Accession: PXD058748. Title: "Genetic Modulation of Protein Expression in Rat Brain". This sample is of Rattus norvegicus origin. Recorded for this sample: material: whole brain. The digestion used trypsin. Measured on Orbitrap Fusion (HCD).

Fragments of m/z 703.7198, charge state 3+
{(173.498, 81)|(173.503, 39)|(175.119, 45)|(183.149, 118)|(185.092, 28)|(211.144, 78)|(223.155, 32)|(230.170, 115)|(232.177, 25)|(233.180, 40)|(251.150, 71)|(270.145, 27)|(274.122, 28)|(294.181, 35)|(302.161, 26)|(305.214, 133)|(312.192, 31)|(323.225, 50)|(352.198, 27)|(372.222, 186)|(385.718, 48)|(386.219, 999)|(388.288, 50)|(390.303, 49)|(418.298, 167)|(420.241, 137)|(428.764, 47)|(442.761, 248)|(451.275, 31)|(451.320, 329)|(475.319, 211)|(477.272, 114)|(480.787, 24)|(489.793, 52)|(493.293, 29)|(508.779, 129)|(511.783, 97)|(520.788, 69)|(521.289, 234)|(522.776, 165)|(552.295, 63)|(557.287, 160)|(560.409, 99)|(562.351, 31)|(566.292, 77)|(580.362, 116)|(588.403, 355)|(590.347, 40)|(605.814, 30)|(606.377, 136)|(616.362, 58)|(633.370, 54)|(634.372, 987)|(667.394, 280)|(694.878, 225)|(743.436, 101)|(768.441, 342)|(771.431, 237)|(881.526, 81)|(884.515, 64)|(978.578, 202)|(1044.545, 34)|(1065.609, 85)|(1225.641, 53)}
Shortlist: {"[TMTpro]-DTLHLC[Carbamidomethyl]SPLTSEK[TMTpro]": "very high"}
Molecular formula: C79[13C]14H155N19[15N]4O29S
Calculated mass: 2108.1433 Da
Precursor mass error: -2.7 ppm
Matched intensity: 70%
Cleavages seen: 12 of 12
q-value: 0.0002
From protein: Lysosomal Pro-X carboxypeptidase (Prcp, D4AA31)
Position in protein: 256-268
Order not fixed by the main ion series: none
Marked peaks: {"b4^2": 386.219, "b3": 634.372, "y4": 768.441, "y1": 451.320, "y3": 667.394, "b5^2": 442.761, "b4": 771.431, "b2": 521.289, "y6": 978.578, "b6^2": 522.776, "b7-18^2": 557.287, "b1": 420.241, "a3": 606.377, "whole tag": 305.214, "int(PL-28)": 183.149, "y2": 580.362, "a4": 743.436, "y7": 1065.609, "y5": 881.526, "int(PL)": 211.144, "b7^2": 566.292, "int(LH)": 251.150, "b5": 884.515, "b3-18": 616.362, "y8": 1225.641, "y6^2": 489.793, "int(PLT-18)": 294.181, "b6": 1044.545, "int(LH-28)": 223.155, "int(PLT)": 312.192, "y2-18": 562.351, "b8-18^2": 605.814, "a2": 493.293, "int(LC[Carbamidomethyl])": 274.122, "int(SP)": 185.092, "int(TLH)": 352.198, "y6-18^2": 480.787}